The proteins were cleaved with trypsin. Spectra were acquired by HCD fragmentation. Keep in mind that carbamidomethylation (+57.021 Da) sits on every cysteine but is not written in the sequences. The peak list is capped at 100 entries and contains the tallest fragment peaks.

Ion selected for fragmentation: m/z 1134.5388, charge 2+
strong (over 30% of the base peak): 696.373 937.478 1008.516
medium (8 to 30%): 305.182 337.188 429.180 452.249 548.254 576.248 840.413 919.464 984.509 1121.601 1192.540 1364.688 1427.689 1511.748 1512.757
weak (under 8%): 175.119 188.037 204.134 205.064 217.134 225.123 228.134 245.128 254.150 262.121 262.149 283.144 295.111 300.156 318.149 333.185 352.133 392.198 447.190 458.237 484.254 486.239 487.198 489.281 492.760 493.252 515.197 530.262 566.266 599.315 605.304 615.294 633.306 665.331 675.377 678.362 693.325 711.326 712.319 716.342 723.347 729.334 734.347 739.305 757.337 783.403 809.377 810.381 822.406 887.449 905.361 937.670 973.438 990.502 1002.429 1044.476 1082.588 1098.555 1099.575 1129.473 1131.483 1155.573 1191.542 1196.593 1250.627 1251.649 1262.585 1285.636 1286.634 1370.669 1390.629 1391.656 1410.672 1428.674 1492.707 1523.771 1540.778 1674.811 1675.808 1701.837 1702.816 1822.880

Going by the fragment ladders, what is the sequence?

The precursor, m/z 1134.5388 with charge state 2+, has neutral mass 2267.063 Da.

y fragments, read from the C-terminus, starting with one water and one proton (19.018):
y2 204.134: +185.116 = possibly G + K
y3 305.182: +101.048 = T
y4 452.249: +147.067 = F
y5 599.315: +147.066 = F
y6 696.373: +97.058 = P
y7 783.403: +87.030 = S
y8 840.413: +57.010 = G
y9 937.478: +97.065 = P
y10 1008.516: +71.038 = A
y11 1121.601: +113.085 = L/I
y12 1250.627: +129.026 = E
y13 1364.688: +114.061 = N
y14 1511.748: +147.060 = F
y15 1674.811: +163.063 = Y
MH+ - last y ion: 593.26 = a gap, not read here

b series, read from the N-terminus, starting from a proton (1.007):
b 300.156: +299.149 = possibly L/I + W
b 447.190: +147.034 = M(+15.99)

Across the two ladders, b 447.190 to the complement of y 1674.811: 147.08 = F

Reading, N- to C-terminus: [gap 299.149]M[Oxidation]FYFNELAPGSPFFT[gap 185.116] (unresolved stretches are given as masses). I and L are not distinguished.

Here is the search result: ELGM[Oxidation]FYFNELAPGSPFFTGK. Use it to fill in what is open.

ELG accounts for the 299.149 gap (calc. 299.148).
GK accounts for the 185.116 gap (calc. 185.116).
The whole peptide comes to 2267.061 Da, against 2267.063 measured.

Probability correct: 0.99
Assignments:
ion	m/z
y9	937.478
y6	696.373
y10	1008.516
b4-H2O	429.180
b5-H2O	576.248
y3	305.182
y14 isotope	1512.757
y4	452.249
y13	1364.688
y11	1121.601
y8	840.413
y9-H2O	919.464
y14	1511.748
y12	1250.627
y7	783.403
b6-H2O	739.305
b12	1428.674
y2	204.134
y15 isotope	1675.808
b9-H2O	1129.473
PGSPFF internal	633.306
b6-CH4SO	693.325
PFF internal	392.198
GM[Oxidation]F internal	352.133
GM[Oxidation] internal	205.064
b5-CH4SO	530.262
y15	1674.811
PF internal	245.128
b2-H2O	225.123
y6-H2O	678.362
y10-H2O	990.502
b3	300.156
b4	447.190
LGM[Oxidation] internal	318.149
y8-H2O	822.406
y5	599.315
FN internal	262.121
M[Oxidation]F internal	295.111
GM[Oxidation]FY internal	515.197
PF-CO internal	217.134